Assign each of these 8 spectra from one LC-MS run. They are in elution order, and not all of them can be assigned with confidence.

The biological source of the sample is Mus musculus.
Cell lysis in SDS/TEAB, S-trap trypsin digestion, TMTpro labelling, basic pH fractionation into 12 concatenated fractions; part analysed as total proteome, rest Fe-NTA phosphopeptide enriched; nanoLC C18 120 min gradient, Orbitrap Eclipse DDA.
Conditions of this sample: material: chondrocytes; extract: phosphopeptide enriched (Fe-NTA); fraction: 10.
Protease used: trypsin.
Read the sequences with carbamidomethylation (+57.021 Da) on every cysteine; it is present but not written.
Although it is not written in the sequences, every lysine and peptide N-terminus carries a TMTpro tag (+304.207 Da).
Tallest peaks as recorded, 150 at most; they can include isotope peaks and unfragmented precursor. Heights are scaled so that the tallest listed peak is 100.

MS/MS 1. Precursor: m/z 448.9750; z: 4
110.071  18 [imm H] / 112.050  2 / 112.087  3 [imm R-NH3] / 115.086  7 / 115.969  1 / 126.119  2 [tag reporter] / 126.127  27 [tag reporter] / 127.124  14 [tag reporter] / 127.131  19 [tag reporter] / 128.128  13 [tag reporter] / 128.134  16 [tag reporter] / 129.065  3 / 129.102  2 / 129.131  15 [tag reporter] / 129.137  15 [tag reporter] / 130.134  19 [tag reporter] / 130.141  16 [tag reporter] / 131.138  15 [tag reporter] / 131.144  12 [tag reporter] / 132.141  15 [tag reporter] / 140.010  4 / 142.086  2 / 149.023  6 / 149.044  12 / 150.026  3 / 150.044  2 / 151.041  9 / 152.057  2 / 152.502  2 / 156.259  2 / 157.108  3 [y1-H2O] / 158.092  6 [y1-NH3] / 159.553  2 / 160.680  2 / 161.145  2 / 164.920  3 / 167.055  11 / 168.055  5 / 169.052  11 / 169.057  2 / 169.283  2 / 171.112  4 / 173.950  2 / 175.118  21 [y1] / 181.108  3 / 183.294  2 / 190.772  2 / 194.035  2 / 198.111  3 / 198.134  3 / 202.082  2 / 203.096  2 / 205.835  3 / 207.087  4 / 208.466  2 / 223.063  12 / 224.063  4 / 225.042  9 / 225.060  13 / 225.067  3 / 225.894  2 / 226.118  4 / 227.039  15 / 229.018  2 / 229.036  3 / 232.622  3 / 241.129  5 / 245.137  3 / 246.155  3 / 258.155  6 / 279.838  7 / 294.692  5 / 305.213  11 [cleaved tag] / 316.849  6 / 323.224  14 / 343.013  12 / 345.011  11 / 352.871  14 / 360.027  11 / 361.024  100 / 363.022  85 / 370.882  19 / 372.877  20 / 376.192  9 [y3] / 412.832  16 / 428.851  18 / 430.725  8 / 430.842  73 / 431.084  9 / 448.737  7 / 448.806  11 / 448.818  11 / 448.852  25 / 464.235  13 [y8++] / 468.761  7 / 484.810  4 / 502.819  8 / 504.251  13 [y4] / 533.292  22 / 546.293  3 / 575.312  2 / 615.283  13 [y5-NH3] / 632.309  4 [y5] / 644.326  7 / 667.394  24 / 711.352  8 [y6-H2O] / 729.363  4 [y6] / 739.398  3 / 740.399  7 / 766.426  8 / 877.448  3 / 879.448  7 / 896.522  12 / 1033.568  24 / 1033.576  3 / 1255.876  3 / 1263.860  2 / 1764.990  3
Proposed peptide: TRHS[Phospho]PTPQQSNR
Posterior probability: 70%
Other candidates: T[Phospho]RHSPTPQQSNR 15%
Protein's organism: Mus musculus

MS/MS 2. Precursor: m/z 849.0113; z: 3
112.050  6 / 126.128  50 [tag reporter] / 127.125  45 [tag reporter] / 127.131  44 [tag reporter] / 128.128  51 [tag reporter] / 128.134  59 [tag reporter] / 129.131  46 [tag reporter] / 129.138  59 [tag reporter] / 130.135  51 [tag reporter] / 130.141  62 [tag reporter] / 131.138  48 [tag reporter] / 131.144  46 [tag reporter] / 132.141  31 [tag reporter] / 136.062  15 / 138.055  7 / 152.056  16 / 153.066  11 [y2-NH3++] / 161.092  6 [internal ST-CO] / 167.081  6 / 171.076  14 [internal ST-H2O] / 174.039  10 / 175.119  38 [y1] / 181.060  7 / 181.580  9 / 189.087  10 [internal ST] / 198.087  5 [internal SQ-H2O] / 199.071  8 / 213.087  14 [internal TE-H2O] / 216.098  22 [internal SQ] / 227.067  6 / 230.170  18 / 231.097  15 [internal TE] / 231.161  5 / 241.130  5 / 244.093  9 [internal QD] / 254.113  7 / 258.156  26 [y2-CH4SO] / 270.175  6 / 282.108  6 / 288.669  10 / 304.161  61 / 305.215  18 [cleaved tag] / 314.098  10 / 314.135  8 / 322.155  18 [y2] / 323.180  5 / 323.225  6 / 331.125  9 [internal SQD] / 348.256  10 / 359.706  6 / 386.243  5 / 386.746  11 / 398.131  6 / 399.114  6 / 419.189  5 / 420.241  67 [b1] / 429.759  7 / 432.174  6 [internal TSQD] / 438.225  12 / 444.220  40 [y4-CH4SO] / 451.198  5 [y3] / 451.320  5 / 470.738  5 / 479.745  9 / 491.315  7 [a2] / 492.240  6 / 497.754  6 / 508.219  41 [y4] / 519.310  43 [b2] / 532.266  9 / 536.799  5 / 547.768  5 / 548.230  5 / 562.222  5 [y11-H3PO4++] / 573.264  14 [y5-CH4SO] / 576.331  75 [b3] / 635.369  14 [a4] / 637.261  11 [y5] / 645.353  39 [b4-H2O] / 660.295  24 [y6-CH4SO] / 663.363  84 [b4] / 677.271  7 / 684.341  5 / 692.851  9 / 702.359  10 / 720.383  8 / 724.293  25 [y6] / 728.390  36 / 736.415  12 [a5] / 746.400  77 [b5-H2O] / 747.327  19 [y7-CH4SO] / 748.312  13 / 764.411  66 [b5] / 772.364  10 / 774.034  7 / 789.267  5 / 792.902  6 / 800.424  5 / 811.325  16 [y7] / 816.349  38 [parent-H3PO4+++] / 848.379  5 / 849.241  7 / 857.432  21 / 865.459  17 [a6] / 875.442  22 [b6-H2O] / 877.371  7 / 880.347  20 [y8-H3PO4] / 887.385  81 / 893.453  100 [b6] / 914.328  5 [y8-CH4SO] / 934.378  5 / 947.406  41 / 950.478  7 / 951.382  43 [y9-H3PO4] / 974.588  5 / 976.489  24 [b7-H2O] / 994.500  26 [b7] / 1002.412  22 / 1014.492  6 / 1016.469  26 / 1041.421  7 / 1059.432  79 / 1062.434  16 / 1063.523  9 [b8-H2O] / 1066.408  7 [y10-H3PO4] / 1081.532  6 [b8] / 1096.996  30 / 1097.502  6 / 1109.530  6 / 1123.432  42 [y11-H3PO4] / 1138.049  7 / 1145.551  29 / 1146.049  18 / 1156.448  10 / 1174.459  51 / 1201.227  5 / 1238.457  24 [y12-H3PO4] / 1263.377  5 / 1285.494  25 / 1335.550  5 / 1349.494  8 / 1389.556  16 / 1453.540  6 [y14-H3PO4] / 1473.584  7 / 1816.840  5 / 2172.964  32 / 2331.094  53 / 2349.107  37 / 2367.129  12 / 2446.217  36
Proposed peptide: DVGSTETSQDGDAS[Phospho]SSEGEM[Oxidation]R
Posterior probability: 95%
Modified residues: phosphorylation on S14 and oxidation on M20
Chemical formula: C88[13C]7H155N26[15N]2O49PS
Intensity explained: 61%
Protein's organism: Mus musculus

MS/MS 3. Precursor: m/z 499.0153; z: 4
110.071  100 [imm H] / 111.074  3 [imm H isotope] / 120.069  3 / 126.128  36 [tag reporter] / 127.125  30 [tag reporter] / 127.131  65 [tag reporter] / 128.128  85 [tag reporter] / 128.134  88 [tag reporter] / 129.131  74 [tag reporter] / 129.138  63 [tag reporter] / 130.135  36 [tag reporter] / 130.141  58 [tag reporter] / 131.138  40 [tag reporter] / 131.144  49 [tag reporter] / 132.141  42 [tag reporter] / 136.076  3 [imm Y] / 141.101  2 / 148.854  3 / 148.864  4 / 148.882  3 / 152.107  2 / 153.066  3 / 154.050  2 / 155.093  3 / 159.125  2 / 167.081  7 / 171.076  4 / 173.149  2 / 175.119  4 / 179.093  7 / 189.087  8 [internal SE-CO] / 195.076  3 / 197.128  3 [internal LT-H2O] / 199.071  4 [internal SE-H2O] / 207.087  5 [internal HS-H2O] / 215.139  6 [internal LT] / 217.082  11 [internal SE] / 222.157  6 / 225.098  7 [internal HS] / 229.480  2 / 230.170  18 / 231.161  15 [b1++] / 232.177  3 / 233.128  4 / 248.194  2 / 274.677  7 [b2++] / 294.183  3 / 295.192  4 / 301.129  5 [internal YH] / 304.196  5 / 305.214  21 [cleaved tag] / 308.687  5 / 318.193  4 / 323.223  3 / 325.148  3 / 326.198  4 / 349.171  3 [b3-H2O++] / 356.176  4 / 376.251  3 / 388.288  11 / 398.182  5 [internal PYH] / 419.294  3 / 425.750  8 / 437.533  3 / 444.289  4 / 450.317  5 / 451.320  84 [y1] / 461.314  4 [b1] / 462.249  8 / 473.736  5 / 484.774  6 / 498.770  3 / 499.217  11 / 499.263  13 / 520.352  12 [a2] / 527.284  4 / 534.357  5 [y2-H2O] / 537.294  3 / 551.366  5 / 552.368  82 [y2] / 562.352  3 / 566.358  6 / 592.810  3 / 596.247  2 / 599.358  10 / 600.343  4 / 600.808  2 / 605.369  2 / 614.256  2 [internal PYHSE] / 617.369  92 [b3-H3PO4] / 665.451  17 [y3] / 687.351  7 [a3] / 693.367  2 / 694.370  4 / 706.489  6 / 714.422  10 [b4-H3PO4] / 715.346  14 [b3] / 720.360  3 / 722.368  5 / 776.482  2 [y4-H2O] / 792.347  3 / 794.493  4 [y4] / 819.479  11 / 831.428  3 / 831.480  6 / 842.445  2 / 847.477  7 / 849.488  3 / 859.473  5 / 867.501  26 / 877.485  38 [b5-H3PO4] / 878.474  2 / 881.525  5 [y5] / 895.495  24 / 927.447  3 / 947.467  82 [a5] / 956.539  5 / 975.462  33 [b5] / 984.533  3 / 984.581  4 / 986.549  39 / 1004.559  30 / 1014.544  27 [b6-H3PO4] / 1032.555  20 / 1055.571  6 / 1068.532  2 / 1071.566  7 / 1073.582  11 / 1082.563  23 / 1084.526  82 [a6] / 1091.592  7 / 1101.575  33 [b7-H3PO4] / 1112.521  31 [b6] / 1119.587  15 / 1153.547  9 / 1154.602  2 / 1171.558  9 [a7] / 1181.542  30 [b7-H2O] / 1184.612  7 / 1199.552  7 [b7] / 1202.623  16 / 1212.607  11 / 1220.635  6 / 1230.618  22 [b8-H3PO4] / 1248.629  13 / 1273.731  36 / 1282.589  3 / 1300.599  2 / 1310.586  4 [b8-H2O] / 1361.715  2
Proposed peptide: RSS[Phospho]PYHSELTK
Posterior probability: 90%
Other candidates: RS[Phospho]SPYHSELTK 5%
Modified residues: phosphorylation on S3
Chemical formula: C72[13C]14H140N19[15N]4O28P
Intensity explained: 71%
Protein's organism: Mus musculus

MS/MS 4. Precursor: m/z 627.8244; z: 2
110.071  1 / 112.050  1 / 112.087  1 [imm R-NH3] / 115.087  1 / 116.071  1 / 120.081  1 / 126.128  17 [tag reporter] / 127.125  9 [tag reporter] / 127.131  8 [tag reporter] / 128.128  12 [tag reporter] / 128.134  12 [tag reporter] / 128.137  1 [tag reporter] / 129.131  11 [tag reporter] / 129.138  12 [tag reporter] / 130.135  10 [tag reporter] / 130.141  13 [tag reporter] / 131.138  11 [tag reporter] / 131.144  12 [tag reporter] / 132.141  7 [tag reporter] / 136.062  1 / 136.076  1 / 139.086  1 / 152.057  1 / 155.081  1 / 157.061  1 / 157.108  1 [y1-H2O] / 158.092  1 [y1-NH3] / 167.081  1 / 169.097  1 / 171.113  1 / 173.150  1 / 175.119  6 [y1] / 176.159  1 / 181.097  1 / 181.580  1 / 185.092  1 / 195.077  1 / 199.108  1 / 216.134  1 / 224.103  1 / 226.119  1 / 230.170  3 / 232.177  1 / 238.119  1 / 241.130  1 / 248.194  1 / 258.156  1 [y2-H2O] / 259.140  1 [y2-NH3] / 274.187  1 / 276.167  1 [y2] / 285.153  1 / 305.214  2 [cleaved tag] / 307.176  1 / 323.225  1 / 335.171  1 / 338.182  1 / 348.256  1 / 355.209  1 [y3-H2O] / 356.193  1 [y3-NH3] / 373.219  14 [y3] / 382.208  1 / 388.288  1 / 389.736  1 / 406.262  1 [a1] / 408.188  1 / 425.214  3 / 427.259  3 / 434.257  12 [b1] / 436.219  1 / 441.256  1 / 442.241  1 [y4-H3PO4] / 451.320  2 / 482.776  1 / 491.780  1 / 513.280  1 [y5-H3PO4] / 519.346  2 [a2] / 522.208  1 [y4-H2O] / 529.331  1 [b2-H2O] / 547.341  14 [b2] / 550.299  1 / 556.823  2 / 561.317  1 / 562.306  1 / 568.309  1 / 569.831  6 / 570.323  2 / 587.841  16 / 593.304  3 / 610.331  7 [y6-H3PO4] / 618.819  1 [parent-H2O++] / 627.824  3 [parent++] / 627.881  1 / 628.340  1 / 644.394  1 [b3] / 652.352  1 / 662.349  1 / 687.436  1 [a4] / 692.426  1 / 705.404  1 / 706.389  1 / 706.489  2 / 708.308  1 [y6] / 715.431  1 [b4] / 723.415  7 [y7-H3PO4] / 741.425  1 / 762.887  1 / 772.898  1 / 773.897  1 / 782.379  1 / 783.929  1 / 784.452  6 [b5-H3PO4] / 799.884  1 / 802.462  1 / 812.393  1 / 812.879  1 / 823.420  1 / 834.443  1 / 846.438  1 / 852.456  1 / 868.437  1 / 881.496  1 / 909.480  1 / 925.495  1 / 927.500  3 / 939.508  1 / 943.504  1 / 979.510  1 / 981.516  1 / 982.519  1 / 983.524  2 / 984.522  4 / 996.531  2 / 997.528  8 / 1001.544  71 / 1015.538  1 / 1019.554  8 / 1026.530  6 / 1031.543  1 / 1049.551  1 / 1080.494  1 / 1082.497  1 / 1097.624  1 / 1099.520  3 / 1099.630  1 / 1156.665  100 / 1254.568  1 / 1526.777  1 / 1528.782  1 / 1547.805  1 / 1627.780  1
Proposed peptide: EIPAS[Phospho]PTR
Posterior probability: 99%
Modified residues: phosphorylation on S5
Chemical formula: C45[13C]7H89N12[15N]2O19P
Intensity explained: 43%
Protein's organism: Mus musculus

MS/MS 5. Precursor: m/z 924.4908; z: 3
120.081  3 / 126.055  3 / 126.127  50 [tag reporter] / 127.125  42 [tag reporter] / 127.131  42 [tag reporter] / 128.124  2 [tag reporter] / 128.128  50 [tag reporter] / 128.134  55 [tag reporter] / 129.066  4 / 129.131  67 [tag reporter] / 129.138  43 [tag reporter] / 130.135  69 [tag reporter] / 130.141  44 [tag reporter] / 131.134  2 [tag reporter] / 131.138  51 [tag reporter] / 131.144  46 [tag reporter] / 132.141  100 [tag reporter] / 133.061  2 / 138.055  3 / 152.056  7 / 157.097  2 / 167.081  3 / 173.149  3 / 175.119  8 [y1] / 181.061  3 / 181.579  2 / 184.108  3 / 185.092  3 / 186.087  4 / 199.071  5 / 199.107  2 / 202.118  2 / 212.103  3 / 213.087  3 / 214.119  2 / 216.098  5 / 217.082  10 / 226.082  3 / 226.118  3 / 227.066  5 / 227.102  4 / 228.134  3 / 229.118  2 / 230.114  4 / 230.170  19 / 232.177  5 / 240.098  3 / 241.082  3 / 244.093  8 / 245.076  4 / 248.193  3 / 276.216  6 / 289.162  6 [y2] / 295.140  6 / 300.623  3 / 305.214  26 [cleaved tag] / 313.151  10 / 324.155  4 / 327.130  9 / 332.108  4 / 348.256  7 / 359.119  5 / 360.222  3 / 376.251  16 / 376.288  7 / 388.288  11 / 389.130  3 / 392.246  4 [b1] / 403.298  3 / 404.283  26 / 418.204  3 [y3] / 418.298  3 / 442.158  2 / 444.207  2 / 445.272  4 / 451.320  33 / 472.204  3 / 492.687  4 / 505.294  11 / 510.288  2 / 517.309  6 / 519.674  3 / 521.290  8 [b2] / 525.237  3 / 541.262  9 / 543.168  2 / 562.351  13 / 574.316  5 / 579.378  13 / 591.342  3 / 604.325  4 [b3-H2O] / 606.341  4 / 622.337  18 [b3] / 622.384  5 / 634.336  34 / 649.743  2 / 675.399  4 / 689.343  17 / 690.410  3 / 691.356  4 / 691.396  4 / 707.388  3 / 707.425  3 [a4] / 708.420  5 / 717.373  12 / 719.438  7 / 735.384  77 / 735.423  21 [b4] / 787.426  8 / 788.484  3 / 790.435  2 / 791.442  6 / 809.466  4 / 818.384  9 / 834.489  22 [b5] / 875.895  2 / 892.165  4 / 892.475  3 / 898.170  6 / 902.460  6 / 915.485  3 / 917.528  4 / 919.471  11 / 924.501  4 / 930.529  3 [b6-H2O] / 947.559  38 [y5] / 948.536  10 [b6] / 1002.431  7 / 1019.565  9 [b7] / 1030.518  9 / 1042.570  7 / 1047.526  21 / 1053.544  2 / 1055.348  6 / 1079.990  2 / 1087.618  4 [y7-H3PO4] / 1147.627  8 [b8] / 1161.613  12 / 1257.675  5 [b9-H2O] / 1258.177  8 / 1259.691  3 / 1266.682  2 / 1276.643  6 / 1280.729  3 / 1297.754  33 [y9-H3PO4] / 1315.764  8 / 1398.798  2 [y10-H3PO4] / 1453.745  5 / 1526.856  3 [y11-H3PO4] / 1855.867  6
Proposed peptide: SETLVNAQQTPLGT[Phospho]PKENR
Posterior probability: 90%
Other candidates: SETLVNAQQT[Phospho]PLGTPKENR 10%
Modified residues: phosphorylation on T14
Chemical formula: C103[13C]14H198N29[15N]4O41P
Intensity explained: 54%
Protein's organism: Mus musculus

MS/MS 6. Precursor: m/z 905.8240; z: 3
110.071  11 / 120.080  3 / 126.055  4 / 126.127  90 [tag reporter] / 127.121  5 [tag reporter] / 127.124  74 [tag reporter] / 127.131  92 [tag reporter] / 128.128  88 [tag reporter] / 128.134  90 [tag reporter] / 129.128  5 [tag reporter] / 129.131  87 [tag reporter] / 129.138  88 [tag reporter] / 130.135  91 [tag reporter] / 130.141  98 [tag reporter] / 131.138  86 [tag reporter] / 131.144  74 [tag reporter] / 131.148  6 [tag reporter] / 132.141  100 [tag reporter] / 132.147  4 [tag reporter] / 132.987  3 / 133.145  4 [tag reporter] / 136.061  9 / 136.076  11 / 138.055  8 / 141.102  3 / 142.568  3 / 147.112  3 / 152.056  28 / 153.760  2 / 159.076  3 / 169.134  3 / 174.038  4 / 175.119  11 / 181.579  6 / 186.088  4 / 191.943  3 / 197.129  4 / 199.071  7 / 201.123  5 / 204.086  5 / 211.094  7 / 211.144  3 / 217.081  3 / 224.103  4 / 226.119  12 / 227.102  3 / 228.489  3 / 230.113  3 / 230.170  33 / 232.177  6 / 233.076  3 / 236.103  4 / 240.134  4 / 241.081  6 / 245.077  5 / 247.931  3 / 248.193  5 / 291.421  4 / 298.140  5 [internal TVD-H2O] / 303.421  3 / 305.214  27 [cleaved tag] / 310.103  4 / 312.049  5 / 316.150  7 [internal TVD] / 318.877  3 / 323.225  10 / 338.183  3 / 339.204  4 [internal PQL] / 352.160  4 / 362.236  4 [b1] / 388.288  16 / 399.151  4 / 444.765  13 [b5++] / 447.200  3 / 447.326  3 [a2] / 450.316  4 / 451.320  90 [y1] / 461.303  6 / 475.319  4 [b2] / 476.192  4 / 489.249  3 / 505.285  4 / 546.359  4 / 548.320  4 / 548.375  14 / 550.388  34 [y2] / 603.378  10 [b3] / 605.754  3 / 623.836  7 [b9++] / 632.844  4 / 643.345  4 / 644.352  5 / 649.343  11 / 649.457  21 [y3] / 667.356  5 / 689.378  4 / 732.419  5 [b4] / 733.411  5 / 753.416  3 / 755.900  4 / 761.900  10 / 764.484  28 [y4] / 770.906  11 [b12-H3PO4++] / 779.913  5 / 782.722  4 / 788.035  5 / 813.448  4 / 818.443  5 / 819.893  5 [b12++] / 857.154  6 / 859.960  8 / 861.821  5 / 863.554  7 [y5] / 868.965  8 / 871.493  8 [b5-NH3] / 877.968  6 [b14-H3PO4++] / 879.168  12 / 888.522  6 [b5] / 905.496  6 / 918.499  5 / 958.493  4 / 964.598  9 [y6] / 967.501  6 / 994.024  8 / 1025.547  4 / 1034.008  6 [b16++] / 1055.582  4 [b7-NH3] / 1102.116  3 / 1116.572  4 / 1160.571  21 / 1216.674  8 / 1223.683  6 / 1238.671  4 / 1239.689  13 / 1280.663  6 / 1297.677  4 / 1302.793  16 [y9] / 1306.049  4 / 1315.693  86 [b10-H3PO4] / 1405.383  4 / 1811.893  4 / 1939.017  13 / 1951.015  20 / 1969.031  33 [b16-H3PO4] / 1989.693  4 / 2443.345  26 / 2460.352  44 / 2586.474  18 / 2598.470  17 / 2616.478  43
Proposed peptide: GLQERPSSSS[Phospho]PQLTVDVVK
Posterior probability: 90%
Modified residues: phosphorylation on S10
Chemical formula: C102[13C]14H198N27[15N]4O40P
Intensity explained: 67%

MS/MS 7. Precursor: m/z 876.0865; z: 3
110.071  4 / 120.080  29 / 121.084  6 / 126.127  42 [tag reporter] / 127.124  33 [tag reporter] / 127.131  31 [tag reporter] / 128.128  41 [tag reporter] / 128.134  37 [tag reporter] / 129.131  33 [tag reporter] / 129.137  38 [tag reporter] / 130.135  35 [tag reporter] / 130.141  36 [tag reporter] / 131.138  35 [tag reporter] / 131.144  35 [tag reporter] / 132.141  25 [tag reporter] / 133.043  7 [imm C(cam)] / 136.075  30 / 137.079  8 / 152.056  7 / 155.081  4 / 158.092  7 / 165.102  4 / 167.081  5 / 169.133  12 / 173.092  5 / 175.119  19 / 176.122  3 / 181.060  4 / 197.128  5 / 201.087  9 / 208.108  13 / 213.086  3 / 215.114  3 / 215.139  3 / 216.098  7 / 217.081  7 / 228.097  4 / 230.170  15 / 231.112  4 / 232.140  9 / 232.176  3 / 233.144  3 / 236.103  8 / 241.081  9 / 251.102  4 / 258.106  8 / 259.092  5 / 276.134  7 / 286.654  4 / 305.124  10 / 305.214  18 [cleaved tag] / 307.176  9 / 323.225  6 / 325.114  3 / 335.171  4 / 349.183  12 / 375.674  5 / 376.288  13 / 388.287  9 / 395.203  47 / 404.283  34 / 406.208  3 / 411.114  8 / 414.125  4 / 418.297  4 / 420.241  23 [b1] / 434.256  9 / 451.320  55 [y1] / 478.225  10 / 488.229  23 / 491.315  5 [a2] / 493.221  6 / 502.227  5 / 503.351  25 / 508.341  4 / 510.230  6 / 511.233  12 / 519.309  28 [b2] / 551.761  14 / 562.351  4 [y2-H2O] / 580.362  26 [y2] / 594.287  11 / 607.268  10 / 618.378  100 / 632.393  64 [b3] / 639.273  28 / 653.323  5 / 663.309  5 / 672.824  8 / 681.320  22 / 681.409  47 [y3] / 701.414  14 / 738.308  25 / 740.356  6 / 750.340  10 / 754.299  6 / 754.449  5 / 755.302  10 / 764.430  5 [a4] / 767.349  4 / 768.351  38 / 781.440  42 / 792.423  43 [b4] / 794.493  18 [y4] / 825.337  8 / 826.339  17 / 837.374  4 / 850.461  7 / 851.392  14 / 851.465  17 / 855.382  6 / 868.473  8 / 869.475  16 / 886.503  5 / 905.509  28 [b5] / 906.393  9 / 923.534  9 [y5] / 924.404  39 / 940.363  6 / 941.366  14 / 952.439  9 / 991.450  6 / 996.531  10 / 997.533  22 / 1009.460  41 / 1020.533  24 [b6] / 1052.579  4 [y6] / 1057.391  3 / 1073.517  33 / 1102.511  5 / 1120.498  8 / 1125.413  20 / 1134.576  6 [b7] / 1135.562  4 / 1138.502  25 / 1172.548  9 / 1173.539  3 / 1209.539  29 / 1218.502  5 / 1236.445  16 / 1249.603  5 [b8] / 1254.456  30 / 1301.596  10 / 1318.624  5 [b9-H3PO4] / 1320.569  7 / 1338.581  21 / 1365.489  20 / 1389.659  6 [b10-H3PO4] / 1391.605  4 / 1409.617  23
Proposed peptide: DVICIDNDS[Phospho]ASEELTEK
Posterior probability: 65%
Other candidates: DVICIDNDSAS[Phospho]EELTEK 30%
Protein's organism: Mus musculus

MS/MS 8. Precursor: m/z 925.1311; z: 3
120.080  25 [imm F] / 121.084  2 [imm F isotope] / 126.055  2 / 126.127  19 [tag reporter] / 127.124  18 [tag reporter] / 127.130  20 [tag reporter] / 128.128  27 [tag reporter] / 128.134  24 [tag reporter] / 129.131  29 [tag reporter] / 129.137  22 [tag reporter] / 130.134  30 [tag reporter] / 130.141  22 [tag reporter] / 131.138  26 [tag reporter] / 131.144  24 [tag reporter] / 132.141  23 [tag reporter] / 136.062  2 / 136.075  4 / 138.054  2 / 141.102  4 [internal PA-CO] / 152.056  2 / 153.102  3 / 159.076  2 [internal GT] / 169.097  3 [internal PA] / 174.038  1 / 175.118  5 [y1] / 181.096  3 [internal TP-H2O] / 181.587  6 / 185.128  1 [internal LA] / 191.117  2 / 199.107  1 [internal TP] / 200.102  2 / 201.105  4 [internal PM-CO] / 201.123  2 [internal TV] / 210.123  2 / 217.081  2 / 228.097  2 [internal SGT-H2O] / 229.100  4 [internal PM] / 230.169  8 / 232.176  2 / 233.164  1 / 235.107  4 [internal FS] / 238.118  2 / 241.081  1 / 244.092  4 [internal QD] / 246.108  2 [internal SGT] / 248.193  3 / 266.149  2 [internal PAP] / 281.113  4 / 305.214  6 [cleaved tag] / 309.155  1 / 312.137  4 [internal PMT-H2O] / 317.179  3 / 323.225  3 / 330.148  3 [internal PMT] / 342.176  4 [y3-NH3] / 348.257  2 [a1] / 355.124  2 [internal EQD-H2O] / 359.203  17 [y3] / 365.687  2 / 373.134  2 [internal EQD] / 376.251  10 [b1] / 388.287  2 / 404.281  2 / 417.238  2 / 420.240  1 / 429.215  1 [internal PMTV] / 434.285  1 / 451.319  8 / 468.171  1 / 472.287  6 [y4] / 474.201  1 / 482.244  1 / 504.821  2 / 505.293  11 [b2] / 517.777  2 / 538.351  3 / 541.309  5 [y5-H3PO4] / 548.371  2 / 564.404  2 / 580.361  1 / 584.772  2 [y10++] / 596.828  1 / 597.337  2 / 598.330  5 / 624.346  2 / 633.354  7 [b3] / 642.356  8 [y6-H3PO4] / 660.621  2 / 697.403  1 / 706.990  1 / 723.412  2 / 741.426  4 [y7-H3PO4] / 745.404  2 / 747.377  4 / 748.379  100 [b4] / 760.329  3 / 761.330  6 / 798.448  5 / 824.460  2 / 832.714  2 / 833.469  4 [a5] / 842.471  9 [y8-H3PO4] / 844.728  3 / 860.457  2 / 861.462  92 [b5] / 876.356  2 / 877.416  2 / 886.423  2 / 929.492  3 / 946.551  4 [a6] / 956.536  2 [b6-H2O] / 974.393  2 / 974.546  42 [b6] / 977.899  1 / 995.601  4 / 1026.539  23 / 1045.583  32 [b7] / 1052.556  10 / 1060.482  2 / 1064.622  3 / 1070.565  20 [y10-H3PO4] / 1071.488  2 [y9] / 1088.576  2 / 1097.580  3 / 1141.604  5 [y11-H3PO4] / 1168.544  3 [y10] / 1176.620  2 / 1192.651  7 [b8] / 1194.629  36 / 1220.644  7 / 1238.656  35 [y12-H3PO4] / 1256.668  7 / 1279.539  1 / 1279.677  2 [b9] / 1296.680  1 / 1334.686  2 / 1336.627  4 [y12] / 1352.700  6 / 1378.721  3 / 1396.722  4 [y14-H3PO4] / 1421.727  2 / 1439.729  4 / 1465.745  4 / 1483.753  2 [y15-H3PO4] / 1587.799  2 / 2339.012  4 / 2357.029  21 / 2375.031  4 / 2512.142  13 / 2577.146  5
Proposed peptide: AEQDLLAFSGTPAPMTVTS[Phospho]LPSR
Posterior probability: 95%
Modified residues: phosphorylation on S19
Chemical formula: C112[13C]7H195N28[15N]2O41PS
Intensity explained: 72%
Protein's organism: Mus musculus